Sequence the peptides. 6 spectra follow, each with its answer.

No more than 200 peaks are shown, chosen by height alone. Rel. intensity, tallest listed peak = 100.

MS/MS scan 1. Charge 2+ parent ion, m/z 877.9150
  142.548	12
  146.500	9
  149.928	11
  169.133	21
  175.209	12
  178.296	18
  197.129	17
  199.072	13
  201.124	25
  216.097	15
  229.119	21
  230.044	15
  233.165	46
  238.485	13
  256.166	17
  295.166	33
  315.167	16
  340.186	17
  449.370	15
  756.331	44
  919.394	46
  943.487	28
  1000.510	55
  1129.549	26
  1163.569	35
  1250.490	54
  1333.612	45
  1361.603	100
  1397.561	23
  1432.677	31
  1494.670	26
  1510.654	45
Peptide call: LFDTDYPRDAGSGDLL (prob. 90%)
Modifications: none
Elemental formula: C77H115N19O28
Explained intensity: 24%
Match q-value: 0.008
Source protein: Uncharacterized protein (C46A5.6, Q18650)
Stretches of unproven order: L1-F2, D3-D5, P7-D14
Interpreted peaks: y10 (1000.510), y11 (1163.569), y14 (1494.670), b14 (1510.654), a2 (233.165), internal AGS (216.097)

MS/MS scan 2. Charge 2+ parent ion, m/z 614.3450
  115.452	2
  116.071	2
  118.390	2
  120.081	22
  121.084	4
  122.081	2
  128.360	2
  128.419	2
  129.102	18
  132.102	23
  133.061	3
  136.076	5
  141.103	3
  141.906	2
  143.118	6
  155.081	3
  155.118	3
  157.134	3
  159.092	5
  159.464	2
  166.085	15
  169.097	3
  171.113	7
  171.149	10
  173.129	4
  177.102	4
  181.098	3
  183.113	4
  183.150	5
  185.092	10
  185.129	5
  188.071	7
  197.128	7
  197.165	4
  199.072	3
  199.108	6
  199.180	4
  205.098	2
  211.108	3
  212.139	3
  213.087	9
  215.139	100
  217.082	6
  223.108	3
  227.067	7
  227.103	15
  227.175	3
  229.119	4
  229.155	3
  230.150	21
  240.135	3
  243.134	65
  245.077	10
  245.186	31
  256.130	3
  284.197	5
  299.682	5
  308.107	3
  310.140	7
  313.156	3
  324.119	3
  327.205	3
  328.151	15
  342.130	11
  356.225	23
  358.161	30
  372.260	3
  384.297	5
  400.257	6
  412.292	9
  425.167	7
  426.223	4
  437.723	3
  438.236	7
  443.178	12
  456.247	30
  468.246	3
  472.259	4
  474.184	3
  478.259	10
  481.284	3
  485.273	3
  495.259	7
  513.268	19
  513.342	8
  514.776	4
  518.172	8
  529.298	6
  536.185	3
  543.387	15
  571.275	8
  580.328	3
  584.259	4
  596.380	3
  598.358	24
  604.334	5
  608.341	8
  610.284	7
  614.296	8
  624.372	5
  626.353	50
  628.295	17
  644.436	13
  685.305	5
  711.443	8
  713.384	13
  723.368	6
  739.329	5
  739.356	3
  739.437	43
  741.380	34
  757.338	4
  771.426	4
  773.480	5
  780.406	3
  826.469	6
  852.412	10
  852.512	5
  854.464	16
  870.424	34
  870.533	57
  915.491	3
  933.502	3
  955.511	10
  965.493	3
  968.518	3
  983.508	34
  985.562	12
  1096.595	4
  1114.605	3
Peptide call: LEDPETKGIIL (prob. 99%)
Modifications: none
Elemental formula: C55H94N12O19
Explained intensity: 49%
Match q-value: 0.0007
Source protein: Succinate--CoA ligase [ADP/GDP-forming] subunit alpha, mitochondrial (sucl-1, P53596)
Stretches of unproven order: K7-G8
Interpreted peaks: y1 (132.102), y2 (245.186), y5 (543.387), y6 (644.436), y7 (773.480), y8 (870.533), y9 (985.562), y10 (1114.605), b2 (243.134), b3 (358.161), b5 (584.259), b6 (685.305), b8 (870.424), b9 (983.508), b10 (1096.595), y2-H2O (227.175), y8-H2O (852.512), b8-H2O (852.412), b9-H2O (965.493), a2 (215.139), a9 (955.511), internal GII (284.197), internal PET-H2O (310.140), internal EDP-H2O (324.119), internal PET (328.151), internal EDP (342.130), internal TKGI (400.257), internal KGII (412.292), internal DPET (443.178), internal PETK (456.247), internal PETKG (513.268), internal PETKGI (626.353)

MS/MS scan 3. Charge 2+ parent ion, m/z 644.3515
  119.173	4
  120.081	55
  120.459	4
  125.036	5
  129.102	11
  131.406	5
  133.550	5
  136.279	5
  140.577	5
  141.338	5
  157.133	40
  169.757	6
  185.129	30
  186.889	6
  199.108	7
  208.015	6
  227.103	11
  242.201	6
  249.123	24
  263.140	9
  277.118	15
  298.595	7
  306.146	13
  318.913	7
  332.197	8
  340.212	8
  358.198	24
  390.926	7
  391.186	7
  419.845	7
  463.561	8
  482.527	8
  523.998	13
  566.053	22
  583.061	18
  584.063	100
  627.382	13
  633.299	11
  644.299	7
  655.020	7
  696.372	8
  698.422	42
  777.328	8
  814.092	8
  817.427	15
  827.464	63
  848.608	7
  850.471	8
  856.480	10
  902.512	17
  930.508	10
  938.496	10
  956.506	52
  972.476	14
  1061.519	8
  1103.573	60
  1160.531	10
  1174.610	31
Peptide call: LAFEEARLPEL (prob. 99%)
Modifications: none
Elemental formula: C59H94N14O18
Explained intensity: 56%
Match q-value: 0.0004
Source protein: Coiled-coil domain-containing protein (CELE_Y73E7A.1, Q9GUM1)
Stretches of unproven order: P9-L11
Interpreted peaks: y3 (358.198), y5 (627.382), y6 (698.422), y7 (827.464), y8 (956.506), y9 (1103.573), y10 (1174.610), b2 (185.129), b3 (332.197), b7 (817.427), b8 (930.508), y8-H2O (938.496), a2 (157.133), a8 (902.512), internal PE-CO (199.108), internal PE (227.103), internal FE-CO (249.123), internal FE (277.118), imm(F) (120.081)

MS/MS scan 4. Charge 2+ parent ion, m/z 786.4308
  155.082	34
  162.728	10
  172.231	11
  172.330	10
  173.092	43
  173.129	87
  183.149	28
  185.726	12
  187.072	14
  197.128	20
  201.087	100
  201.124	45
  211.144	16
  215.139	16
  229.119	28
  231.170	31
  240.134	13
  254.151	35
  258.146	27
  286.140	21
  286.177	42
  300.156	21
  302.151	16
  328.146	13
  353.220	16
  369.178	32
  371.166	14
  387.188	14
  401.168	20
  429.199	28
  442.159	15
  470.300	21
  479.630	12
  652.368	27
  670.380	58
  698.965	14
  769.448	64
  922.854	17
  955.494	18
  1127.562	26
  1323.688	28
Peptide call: AEVEKLVGEDGLTVL (prob. 99%)
Modifications: none
Elemental formula: C69H118N16O25
Explained intensity: 45%
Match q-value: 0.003
Stretches of unproven order: A1-E2, K5-L6, G8-G11, L12-T13, V14-L15
Interpreted peaks: y2 (231.170), b2 (201.087), b3 (300.156), b4 (429.199), b6 (670.380), b7 (769.448), b11 (1127.562), b6-H2O (652.368), b13-H2O (1323.688), a2 (173.092), internal VGE (286.140), internal DGLT (387.188), internal VGED (401.168), internal VEKL (470.300)

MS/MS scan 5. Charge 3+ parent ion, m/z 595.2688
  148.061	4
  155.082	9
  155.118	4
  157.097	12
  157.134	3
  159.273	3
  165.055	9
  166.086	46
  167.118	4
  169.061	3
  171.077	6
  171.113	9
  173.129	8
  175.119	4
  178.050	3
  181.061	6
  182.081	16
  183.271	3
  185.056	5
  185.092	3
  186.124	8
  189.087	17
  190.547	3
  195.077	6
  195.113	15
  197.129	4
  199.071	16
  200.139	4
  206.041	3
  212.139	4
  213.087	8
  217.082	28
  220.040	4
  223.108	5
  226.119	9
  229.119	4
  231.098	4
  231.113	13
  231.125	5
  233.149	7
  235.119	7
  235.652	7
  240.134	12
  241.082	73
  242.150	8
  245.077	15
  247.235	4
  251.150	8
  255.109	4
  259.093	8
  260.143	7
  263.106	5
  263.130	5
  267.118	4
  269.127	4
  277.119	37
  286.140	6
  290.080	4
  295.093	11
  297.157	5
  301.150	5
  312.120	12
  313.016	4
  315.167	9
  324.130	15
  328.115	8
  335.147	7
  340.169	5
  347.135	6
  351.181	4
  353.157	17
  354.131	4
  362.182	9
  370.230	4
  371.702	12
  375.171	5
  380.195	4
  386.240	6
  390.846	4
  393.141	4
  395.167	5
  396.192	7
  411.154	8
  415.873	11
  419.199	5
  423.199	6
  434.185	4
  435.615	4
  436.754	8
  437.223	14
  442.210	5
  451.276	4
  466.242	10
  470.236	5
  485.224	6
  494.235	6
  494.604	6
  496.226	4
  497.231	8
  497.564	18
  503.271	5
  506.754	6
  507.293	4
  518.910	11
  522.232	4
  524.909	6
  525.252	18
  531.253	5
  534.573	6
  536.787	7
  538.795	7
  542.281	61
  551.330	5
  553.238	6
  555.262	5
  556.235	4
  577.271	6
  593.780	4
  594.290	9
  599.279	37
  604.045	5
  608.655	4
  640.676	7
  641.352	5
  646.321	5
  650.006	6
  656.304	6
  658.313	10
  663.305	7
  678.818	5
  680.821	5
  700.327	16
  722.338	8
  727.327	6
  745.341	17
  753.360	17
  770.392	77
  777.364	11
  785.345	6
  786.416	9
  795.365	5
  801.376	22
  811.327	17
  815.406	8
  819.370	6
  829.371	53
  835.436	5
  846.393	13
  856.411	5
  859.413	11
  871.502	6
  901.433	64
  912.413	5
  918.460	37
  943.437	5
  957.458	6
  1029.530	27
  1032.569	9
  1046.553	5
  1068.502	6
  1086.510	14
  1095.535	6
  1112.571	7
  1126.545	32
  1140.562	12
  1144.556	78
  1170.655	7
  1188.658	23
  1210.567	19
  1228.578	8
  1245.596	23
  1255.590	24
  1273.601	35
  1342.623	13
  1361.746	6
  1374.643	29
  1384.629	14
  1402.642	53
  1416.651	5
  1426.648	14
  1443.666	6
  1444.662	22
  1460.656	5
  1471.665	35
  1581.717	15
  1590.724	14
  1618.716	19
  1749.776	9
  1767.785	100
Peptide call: RGRGDVEMKDEESEF (prob. 99%)
Modifications: none
Elemental formula: C72H114N22O29S
Explained intensity: 33%
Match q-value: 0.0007
Source protein: WD_REPEATS_REGION domain-containing protein (pwp-1, Q9NAQ2)
Stretches of unproven order: R1-R3, G4-D5
Interpreted peaks: y1 (166.086), b3 (370.230), b5 (542.281), b6 (641.352), b7 (770.392), b8 (901.433), b9 (1029.530), b10 (1144.556), b11 (1273.601), b12 (1402.642), b13++ (745.341), b14 (1618.716), y2-H2O (277.119), b5-NH3 (525.252), b5-NH3++ (263.130), b7-NH3 (753.360), b8-H2O++ (442.210), b9-NH3++ (506.754), b10-H2O (1126.545), b11-H2O (1255.590), b12-H2O (1384.629), b13-H2O (1471.665), a11 (1245.596), a12 (1374.643), a14 (1590.724), internal MKD (375.171)

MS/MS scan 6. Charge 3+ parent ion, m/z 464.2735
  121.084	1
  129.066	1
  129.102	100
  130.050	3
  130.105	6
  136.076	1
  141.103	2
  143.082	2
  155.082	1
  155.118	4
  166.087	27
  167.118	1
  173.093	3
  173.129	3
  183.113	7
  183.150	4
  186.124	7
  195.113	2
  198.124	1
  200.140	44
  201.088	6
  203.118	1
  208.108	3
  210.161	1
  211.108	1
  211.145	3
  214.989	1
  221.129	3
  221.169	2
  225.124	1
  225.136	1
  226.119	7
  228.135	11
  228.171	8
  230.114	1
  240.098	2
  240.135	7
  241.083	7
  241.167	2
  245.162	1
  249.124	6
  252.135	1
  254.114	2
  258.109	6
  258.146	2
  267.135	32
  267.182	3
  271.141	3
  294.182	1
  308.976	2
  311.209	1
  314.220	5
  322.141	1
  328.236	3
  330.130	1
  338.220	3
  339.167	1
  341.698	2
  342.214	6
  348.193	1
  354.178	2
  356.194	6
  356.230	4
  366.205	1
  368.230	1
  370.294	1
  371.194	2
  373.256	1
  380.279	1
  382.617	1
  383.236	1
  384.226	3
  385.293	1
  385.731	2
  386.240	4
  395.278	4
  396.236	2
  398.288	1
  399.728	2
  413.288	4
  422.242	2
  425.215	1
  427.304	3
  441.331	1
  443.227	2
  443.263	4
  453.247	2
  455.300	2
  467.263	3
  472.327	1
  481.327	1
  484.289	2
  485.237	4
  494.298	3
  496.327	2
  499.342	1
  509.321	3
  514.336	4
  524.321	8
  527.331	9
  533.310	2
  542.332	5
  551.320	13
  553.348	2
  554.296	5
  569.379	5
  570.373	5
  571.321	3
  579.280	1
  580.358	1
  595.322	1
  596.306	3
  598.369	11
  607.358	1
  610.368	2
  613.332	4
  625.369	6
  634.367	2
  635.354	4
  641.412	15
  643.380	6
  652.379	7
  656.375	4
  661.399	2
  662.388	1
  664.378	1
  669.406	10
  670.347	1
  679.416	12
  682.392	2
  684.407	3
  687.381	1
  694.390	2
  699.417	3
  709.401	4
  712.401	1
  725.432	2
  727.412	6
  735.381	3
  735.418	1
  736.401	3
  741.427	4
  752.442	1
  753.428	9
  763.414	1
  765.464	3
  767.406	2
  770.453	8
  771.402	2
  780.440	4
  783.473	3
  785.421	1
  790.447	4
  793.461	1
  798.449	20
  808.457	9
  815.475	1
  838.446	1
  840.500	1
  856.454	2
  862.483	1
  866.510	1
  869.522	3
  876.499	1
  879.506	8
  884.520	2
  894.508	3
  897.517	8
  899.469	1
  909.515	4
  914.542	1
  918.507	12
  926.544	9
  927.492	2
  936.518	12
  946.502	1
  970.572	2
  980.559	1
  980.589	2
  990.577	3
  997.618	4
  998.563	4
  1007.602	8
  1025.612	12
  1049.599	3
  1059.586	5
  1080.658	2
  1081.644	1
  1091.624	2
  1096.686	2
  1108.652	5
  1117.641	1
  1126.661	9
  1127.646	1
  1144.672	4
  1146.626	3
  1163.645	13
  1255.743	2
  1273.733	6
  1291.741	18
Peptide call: VKNIQEKGKVTF (prob. 99%)
Modifications: none
Elemental formula: C63H107N17O18
Explained intensity: 32%
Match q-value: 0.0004
Stretches of unproven order: none
Interpreted peaks: y1 (166.087), y2 (267.135), y3 (366.205), y4 (494.298), y5 (551.320), y6 (679.416), y7 (808.457), y8 (936.518), y9 (1049.599), y10 (1163.645), y11 (1291.741), b2 (228.171), b3 (342.214), b4 (455.300), b6 (712.401), b7 (840.500), b8 (897.517), b9 (1025.612), y2-H2O (249.124), y3-H2O (348.193), y5-H2O (533.310), y6-H2O (661.399), y6-NH3 (662.388), y7-H2O (790.447), y8-H2O (918.507), y10-NH3 (1146.626), y11-H2O (1273.733), b2-H2O (210.161), b2-NH3 (211.145), b6-H2O (694.390), b8-H2O (879.506), b9-H2O (1007.602), a3 (314.220), a4 (427.304), a6 (684.407), a8 (869.522), a9 (997.618), internal NIQ (356.194), internal KNI (356.230), internal IQE (371.194), internal GKVT (386.240), internal KGKV (413.288), internal QEKG (443.227), internal EKGK (443.263), internal KNIQ (484.289), internal NIQE (485.237)

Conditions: Source species: Caenorhabditis elegans. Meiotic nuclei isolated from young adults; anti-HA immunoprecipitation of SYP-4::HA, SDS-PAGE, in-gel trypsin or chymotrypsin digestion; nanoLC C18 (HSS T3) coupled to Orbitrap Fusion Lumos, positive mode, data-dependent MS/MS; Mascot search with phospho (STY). The proteins were cleaved with chymotrypsin.